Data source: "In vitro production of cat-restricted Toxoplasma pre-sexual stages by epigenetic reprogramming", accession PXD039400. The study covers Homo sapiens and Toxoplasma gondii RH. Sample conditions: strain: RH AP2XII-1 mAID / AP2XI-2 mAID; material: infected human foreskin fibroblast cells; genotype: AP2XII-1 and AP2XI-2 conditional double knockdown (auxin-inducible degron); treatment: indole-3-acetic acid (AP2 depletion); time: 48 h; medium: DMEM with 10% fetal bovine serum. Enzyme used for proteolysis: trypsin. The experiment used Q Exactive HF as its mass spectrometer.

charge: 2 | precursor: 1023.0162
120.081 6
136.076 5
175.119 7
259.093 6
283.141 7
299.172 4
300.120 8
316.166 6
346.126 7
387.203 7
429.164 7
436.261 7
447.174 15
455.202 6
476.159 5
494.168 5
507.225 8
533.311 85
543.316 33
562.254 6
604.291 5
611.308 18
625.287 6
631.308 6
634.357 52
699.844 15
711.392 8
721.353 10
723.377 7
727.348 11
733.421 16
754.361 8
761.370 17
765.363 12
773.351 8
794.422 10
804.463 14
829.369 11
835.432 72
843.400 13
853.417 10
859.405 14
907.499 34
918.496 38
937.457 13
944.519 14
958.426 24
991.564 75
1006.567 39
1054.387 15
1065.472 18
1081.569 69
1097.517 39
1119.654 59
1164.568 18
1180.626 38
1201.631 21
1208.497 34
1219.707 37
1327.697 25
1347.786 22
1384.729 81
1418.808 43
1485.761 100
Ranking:
1. TSEELTGFVYNAVTPFAAK - very strong
Formula: C94H141N21O30 | Monoisotopic mass: 2044.0153 Da | Error: +1.2 ppm | Neutral mass: 2044.018 Da | Residues the ladder does not order: T1-E4, F16-K19
Annotation: {"1485.761": "y14", "533.311": "y5", "1384.729": "y13", "1081.569": "y10", "634.357": "y6", "1180.626": "y11", "918.496": "y9", "1327.697": "y12", "733.421": "y7", "447.174": "b4", "804.463": "y8", "300.120": "b3-H2O", "429.164": "b4-H2O", "387.203": "internal PFAA", "436.261": "y4", "346.126": "internal SEE", "316.166": "internal PFA", "120.081": "immonium F", "136.076": "immonium Y"}